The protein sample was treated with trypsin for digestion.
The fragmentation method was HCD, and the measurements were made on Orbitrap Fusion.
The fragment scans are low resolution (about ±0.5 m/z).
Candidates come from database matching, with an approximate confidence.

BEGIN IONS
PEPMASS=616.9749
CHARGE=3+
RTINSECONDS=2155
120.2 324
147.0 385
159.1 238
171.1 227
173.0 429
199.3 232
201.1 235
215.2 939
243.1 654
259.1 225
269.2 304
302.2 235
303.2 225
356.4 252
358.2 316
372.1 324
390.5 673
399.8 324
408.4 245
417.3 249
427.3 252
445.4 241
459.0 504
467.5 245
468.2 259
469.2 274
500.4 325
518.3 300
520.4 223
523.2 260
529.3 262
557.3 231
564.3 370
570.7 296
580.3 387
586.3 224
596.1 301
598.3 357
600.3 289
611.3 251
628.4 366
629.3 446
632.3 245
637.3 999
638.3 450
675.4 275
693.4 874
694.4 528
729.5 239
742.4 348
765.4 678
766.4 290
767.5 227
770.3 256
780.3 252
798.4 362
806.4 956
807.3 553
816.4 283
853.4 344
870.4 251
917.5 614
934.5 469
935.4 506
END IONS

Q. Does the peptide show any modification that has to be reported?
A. Yes, record oxidation on M14 and formylation on K16.

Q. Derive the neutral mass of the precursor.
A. 1847.903 Da; that is (m/z − 1.00728) times 3.

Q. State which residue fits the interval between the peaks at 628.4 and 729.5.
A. The gap is 101.1, which matches threonine (T), residue mass 101.0.

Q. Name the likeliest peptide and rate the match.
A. LEEAGGATSVQIEM(+15.99)NK(+27.99)K (0.90)

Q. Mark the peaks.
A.
- y1+, 147.0
- a2+, 215.2
- b2+, 243.1
- b8-H2O++, 356.4
- b3+, 372.1
- b9-H2O++, 399.8
- y3+, 417.3
- b5+, 500.4
- a6+, 529.3
- b6+, 557.3
- y4+, 564.3
- a7+, 600.3
- b7+, 628.4
- y12++ or y5-H2O+, 675.4
- y5+, 693.4
- b8+, 729.5
- y6+, 806.4
- y6+ isotope, 807.3
- b9+, 816.4
- y7+, 934.5

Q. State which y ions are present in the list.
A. y1, y3, y4, y5, y6 and y7.

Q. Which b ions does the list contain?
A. b2, b3, b5, b6, b7, b8 and b9.

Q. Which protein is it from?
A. Myosin-6 (MYH6, P13533), residues 1152 to 1168 (other genes whose proteins hold it: 1).